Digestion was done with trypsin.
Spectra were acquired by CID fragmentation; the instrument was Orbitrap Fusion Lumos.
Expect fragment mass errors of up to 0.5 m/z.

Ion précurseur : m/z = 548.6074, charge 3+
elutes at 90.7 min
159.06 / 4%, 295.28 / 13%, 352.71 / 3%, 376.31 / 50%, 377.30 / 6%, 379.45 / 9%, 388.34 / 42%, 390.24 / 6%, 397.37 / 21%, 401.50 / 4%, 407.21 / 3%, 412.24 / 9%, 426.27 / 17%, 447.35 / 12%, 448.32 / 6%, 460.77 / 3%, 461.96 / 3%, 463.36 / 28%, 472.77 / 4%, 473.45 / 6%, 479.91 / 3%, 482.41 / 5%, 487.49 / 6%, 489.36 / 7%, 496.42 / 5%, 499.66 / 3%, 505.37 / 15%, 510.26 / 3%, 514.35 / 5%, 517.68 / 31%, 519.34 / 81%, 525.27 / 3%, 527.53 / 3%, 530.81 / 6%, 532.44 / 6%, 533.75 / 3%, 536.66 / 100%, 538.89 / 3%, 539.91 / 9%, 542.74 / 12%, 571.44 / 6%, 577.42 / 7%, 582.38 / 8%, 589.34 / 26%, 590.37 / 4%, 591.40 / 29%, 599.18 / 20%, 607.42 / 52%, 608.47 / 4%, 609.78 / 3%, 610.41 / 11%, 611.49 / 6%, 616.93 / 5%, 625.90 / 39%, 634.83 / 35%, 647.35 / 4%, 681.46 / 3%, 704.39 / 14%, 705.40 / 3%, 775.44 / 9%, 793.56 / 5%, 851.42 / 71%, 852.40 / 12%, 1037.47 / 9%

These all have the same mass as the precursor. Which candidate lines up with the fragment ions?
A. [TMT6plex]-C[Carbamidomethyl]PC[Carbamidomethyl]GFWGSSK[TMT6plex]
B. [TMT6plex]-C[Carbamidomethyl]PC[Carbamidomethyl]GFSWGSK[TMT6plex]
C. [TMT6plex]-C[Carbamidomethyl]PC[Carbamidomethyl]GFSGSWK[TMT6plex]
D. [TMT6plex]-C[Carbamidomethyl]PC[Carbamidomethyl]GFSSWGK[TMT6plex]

Selected: A, [TMT6plex]-C[Carbamidomethyl]PC[Carbamidomethyl]GFWGSSK[TMT6plex]. Count of matched b and y ions: 12 for A, 10 for B, 9 for C and 9 for D.

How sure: 99%
What each peak is: y1 at 376.31, y2 at 463.36, y4 at 607.42, y5 at 793.56, y5^2 at 397.37, b1 at 390.24, b3 at 647.35, b4 at 704.39, b5 at 851.42, b5^2 at 426.27, b6 at 1037.47, b6^2 at 519.34, b8^2 at 591.40, b9^2 at 634.83, y3-18 at 532.44, y4-18 at 589.34, y5-18 at 775.44, y5-18^2 at 388.34, b6-18^2 at 510.26, b8-18^2 at 582.38, b9-18^2 at 625.90, prec-18^3 at 542.74, W immonium at 159.06, y1+i at 377.30, y4+i at 608.47, b4+i at 705.40, b5+i at 852.40